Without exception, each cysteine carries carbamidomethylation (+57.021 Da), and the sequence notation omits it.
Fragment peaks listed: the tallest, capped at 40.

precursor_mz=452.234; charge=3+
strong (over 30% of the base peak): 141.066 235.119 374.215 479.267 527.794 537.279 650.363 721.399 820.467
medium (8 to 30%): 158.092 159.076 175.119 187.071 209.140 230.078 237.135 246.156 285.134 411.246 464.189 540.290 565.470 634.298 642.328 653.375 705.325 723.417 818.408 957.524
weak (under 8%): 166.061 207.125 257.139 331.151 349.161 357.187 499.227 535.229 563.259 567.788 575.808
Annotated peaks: {"y1": 175.12, "y2": 246.16, "y3": 374.22, "y4": 537.28, "y5": 650.36, "y6": 721.40, "y7": 820.47, "y8": 957.52, "y8++": 479.27, "y9++": 527.79, "y11++": 642.33, "b2": 187.07, "b5": 535.23, "b6": 634.30, "b7": 705.33, "b8": 818.41, "y1-NH3": 158.09, "y3-NH3": 357.19, "a2": 159.08, "internal PH-CO": 207.13, "internal HV-CO": 209.14, "internal DN": 230.08, "internal PH": 235.12, "internal HV": 237.14, "internal NPH": 349.16, "internal DNPH": 464.19}
Matches:
1) ADNPHVALYQAR [very high, 99%]
Modifications: none
Molecular formula: C59H91N19O18
Monoisotopic mass: 1353.6789 Da
Intensity explained: 81%
Backbone bonds with an ion: 11 of 11
Source protein: Hypoxia up-regulated protein 1 (HYOU1, Q9Y4L1)
Position in protein: 108-119
Organism: Homo sapiens
Neutral mass: 1353.680 Da

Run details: The sample was taken from Homo sapiens. Conditions of this sample: strain: NB4; material: cells; medium: RPMI-1640; method: label-free nanoLC-MS/MS, Q Exactive, Top10 HCD. Frag. method: HCD.